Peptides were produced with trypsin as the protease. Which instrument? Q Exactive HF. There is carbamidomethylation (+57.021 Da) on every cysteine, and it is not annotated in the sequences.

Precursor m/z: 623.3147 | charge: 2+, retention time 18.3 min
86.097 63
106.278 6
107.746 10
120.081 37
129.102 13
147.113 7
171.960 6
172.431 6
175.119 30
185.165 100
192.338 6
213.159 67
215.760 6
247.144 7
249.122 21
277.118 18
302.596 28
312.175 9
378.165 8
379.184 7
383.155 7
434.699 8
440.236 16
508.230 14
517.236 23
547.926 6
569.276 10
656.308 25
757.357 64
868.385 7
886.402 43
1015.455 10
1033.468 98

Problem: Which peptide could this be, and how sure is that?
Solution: IVFETSEQHR 0.99

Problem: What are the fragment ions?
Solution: 86.097 -> imm. L/I, 120.081 -> imm. F, 175.119 -> y1, 185.165 -> a2, 213.159 -> b2, 247.144 -> int. VF, 249.122 -> int. FE-CO, 277.118 -> int. FE, 312.175 -> y2, 378.165 -> int. FET, 379.184 -> y6²⁺, 434.699 -> y7-H2O²⁺, 440.236 -> y3, 508.230 -> y8-H2O²⁺, 517.236 -> y8²⁺, 569.276 -> y4, 656.308 -> y5, 757.357 -> y6, 868.385 -> y7-H2O, 886.402 -> y7, 1015.455 -> y8-H2O, 1033.468 -> y8